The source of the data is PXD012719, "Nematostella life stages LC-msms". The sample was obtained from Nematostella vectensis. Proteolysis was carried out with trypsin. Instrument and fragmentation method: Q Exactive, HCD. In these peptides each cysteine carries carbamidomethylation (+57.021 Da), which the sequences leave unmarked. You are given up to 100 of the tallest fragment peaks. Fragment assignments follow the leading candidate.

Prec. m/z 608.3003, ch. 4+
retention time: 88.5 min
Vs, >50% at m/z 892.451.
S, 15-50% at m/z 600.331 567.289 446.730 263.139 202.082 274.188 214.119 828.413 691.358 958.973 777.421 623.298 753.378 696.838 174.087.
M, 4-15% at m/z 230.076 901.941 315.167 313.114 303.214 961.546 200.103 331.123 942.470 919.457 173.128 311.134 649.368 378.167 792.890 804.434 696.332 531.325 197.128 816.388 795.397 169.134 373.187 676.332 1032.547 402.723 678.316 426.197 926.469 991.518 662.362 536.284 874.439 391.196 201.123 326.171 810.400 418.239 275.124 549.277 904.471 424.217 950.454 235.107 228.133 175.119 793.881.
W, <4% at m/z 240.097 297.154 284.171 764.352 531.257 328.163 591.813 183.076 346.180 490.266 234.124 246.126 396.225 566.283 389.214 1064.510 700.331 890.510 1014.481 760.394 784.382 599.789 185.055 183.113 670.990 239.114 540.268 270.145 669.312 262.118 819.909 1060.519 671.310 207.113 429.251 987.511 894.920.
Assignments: 303.21 -> y2 +RK, 418.24 -> y3 +D, 531.33 -> y4 +I, 691.36 -> y5 +C, 346.18 -> y5²⁺, 804.43 -> y6 +L, 402.72 -> y6²⁺, 919.46 -> y7 +D, 1032.55 -> y8 +L, 792.89 -> y13²⁺, 828.41 -> y14²⁺ +A, 901.94 -> y15²⁺ +F, 958.97 -> y16²⁺ +N, 202.08 -> b2 +NS, 315.17 -> b3 +L, 950.45 -> b17²⁺, 1064.51 -> b19²⁺ +ID, 784.38 -> y13-NH3²⁺, 819.91 -> y14-NH3²⁺, 1014.48 -> y17-NH3²⁺, 185.06 -> b2-NH3, 297.15 -> b3-H2O, 174.09 -> a2
First choice: NSLAQNFASNHDVLDLCIDRK [0.99]
Modified residues: only the fixed ones
Molecular formula: C102H164N32O35S
Monoisotopic mass: 2429.1758 Da
Mass error: -1.5 ppm
Residues the ladder does not order: N1-S2, A4-Q5, S9-V13, R20-K21
Further peaks fit a co-eluting peptide: DNTLGVSFVPVEPGEHK, charge 3, m/z 608.97; its peaks: 230.08 -> b2, 284.17 -> y2, 331.12 -> b3, 567.29 -> y5, 696.33 -> y6, 795.40 -> y7, 892.45 -> y8, 991.52 -> y9